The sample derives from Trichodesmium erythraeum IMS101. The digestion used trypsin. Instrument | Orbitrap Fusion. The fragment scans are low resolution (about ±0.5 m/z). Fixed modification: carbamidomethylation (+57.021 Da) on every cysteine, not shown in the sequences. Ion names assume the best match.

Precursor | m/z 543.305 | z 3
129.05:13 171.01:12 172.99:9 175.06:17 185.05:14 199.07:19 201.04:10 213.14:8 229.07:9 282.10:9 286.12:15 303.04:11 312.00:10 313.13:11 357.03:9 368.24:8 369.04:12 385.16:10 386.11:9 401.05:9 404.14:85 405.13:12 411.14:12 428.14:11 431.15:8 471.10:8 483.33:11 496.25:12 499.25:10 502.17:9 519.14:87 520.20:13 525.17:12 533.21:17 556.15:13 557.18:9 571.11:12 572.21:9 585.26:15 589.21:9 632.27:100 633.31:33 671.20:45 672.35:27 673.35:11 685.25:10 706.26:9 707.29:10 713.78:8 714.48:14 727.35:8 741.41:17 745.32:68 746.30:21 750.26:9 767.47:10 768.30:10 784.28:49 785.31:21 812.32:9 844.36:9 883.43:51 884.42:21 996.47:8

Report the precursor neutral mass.
Take the m/z, subtract 1.00728, multiply what remains by 3, and you get 1626.893 Da.

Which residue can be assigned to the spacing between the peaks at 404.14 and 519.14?
The two peaks differ by 115.00; this matches aspartate (D), residue mass 115.03.

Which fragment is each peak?
632.27 y6, 519.14 y5, 404.14 y4, 745.32 y7, 883.43 b9, 784.28 b8, 671.20 b7, 633.31 y6 iso1, 746.30 y7 iso1, 884.42 b9 iso1, 785.31 b8 iso1, 175.06 y1, 556.15 b6, 520.20 y5 iso1, 369.04 b4-NH3, 405.13 y4 iso1, 303.04 y3, 502.17 y5-NH3, 844.36 y8, 996.47 b10, 368.24 b4-H2O

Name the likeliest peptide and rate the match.
AKADGIDIVIIDTAGR
Estimated confidence: 98%
Alternative assignments: nothing close

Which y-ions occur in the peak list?
y1, y3, y4, y5, y6, y7 and y8.